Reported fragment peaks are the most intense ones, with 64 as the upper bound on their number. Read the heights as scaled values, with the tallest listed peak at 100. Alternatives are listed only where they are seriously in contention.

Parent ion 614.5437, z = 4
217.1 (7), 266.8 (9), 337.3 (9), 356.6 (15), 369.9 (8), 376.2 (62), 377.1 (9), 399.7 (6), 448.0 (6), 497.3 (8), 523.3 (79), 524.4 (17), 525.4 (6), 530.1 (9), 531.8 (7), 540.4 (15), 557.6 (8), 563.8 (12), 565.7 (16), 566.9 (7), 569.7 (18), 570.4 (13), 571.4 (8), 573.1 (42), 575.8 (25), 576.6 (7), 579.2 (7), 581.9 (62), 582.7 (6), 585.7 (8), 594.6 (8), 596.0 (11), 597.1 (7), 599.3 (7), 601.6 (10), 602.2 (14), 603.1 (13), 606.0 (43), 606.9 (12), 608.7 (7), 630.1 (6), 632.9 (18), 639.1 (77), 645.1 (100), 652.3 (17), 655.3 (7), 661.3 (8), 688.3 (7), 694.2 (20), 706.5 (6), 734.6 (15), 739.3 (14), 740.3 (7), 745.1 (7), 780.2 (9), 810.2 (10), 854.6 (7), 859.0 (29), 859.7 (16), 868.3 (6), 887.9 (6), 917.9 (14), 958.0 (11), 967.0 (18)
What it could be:
- [TMT6plex]-RESQS[Phospho]EREEFESEFK[TMT6plex] - about even
- [TMT6plex]-RES[Phospho]QSEREEFESEFK[TMT6plex] - less likely
The peaks do not settle the modification site.
Ion assignments (top candidate):
217.1 7 ?
266.8 9 ?
337.3 9 ?
356.6 15 ?
369.9 8 ?
376.2 62 y1
377.1 9 y1 iso1
399.7 6 ?
448.0 6 ?
497.3 8 b2-H2O or b10-H3PO4^3
523.3 79 y2
524.4 17 y2 iso1
525.4 6 ?
530.1 9 b10^3
531.8 7 ?
540.4 15 ?
557.6 8 ?
563.8 12 y7-H2O^2
565.7 16 ?
566.9 7 ?
569.7 18 ?
570.4 13 ?
571.4 8 ?
573.1 42 y7^2 or b11^3
575.8 25 ?
576.6 7 ?
579.2 7 ?
581.9 62 ?
582.7 6 ?
585.7 8 ?
594.6 8 ?
596.0 11 ?
597.1 7 ?
599.3 7 ?
601.6 10 ?
602.2 14 b3
603.1 13 ?
606.0 43 ?
606.9 12 ?
608.7 7 ?
630.1 6 ?
632.9 18 ?
639.1 77 ?
645.1 100 b13^3
652.3 17 y3
655.3 7 ?
661.3 8 ?
688.3 7 ?
694.2 20 b14^3
706.5 6 ?
734.6 15 ?
739.3 14 y4
740.3 7 y4 iso1
745.1 7 ?
780.2 9 y10^2
810.2 10 ?
854.6 7 ?
859.0 29 b11^2
859.7 16 ?
868.3 6 y5
887.9 6 ?
917.9 14 b13-H3PO4^2
958.0 11 b13-H2O^2
967.0 18 b13^2

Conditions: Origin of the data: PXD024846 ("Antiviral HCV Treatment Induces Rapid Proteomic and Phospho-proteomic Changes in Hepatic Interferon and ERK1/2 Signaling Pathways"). The sample analysed here came from Homo sapiens. Experimental condition: material: liver biopsy; clinical group: chronic hepatitis C virus infection; treatment: before and after direct-acting antiviral therapy mixed in TMT plex. Instrument for these spectra: Orbitrap Fusion. Fragment m/z values are accurate only to about 0.5.